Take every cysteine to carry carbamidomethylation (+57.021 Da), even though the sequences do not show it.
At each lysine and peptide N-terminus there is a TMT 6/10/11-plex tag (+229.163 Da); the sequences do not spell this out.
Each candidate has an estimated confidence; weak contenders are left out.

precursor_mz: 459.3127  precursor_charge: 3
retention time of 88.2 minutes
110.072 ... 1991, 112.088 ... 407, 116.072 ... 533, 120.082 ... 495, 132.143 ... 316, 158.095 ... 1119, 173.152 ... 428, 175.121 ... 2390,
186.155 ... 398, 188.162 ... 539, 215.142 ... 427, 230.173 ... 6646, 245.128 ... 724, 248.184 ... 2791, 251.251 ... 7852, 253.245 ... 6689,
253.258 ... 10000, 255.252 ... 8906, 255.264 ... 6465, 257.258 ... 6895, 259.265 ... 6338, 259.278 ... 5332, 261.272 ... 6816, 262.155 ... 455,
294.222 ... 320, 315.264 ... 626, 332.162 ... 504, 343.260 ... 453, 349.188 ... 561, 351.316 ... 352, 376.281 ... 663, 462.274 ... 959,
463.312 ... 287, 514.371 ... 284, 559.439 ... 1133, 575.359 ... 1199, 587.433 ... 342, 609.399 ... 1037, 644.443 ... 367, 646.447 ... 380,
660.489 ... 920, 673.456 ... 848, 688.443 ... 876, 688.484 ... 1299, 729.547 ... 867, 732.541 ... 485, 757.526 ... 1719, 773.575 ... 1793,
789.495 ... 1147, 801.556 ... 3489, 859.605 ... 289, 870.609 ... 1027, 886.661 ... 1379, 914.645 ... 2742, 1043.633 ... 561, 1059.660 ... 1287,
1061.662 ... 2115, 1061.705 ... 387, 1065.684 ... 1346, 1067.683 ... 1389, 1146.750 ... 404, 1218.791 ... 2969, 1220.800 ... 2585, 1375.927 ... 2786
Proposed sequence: KTLILSSR
Reliability: probable
Modified residues: only the fixed ones
Molecular formula: C56[13C]8H116N14[15N]2O16
Bond coverage: 7 of 7
From protein: Vitellogenin domain-containing protein (MGAL_10B060088, A0A8B6F476)
Location: 4678-4685
Observed mass: 1374.916 Da
Residues whose order the peaks leave open: none
Ion assignments:
110.072 ... 1991 [none], 112.088 ... 407 [imm. R-NH3], 116.072 ... 533 [none], 120.082 ... 495 [none], 132.143 ... 316 [none], 158.095 ... 1119 [y1-NH3], 173.152 ... 428 [none], 175.121 ... 2390 [y1],
186.155 ... 398 [none], 188.162 ... 539 [none], 215.142 ... 427 [none], 230.173 ... 6646 [whole tag], 245.128 ... 724 [y2-NH3], 248.184 ... 2791 [none], 251.251 ... 7852 [none], 253.245 ... 6689 [none],
253.258 ... 10000 [none], 255.252 ... 8906 [none], 255.264 ... 6465 [none], 257.258 ... 6895 [none], 259.265 ... 6338 [none], 259.278 ... 5332 [none], 261.272 ... 6816 [none], 262.155 ... 455 [y2],
294.222 ... 320 [b1++], 315.264 ... 626 [none], 332.162 ... 504 [y3-NH3], 343.260 ... 453 [none], 349.188 ... 561 [y3], 351.316 ... 352 [none], 376.281 ... 663 [none], 462.274 ... 959 [y4],
463.312 ... 287 [none], 514.371 ... 284 [b5++], 559.439 ... 1133 [a1], 575.359 ... 1199 [y5], 587.433 ... 342 [b1], 609.399 ... 1037 [none], 644.443 ... 367 [none], 646.447 ... 380 [none],
660.489 ... 920 [a2], 673.456 ... 848 [none], 688.443 ... 876 [y6], 688.484 ... 1299 [b2], 729.547 ... 867 [none], 732.541 ... 485 [none], 757.526 ... 1719 [none], 773.575 ... 1793 [a3],
789.495 ... 1147 [y7], 801.556 ... 3489 [none], 859.605 ... 289 [none], 870.609 ... 1027 [none], 886.661 ... 1379 [a4], 914.645 ... 2742 [b4], 1043.633 ... 561 [none], 1059.660 ... 1287 [none],
1061.662 ... 2115 [none], 1061.705 ... 387 [none], 1065.684 ... 1346 [none], 1067.683 ... 1389 [none], 1146.750 ... 404 [none], 1218.791 ... 2969 [none], 1220.800 ... 2585 [none], 1375.927 ... 2786 [parent]

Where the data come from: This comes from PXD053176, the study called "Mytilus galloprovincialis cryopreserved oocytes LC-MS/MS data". Sample source (organism): Mytilus galloprovincialis. Conditions of this sample: material: oocytes; multiplexed conditions: seawater control, DMSO 1.5 M, ethylene glycol 1.5 M, each cryoprotectant with flash freezing or monitored slow freezing; fraction: 8. The protease used was trypsin. Data acquired on LTQ Orbitrap Elite.